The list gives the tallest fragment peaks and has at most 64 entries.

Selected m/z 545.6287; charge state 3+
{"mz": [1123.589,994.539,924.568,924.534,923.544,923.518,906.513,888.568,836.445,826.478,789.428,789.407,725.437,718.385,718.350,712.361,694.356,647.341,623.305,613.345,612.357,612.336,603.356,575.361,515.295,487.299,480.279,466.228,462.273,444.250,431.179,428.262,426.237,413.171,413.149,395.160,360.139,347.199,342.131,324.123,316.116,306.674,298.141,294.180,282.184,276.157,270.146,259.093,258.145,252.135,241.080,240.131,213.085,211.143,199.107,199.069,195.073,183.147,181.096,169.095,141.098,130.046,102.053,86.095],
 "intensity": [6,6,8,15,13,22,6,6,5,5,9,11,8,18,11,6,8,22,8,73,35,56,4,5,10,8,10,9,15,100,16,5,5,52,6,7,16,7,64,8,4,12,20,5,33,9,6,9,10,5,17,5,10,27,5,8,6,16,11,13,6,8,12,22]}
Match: (ac)-SETAPLAPTIPAPAEK
Certainty: 99%
Competing matches: nothing close
PTMs: acetylation on the N-terminus
Chemical formula: C73H119N17O25
Theoretical neutral mass: 1633.8563 Da
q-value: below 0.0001
Protein: Histone H1.3 (H1-3, P16402)
Organism: Homo sapiens
Observed mass: 1633.864 Da
Residues whose order the peaks leave open: S1-E2, P5-L6, T9-I10, E15-K16
Assignments: 444.250 y4 | 342.131 b3-H2O | 612.336 y6 | 413.171 b4-H2O | 282.184 int APL | 211.143 int PL | 923.518 y9 | 86.095 immonium L/I | 298.141 int PAE | 241.080 b2-H2O | 360.139 b3 | 431.179 b4 | 102.053 a1 | 306.674 y6²⁺ | 258.145 y5²⁺ | 466.228 int PAPAE | 276.157 y2 | 259.093 b2 | 623.305 b6-H2O | 347.199 y3 | 994.539 y10 | 712.361 b7 | 270.146 int TAP | 199.107 int PT | 252.135 int TAP-H2O | 826.478 y8 | 426.237 y4-H2O

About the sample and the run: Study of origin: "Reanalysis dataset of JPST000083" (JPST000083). Species: Homo sapiens. Recorded for this sample: strain: 414C2 induced pluripotent stem cell line; material: cells. Digestion of the proteins employed trypsin. Which instrument? TripleTOF 5600.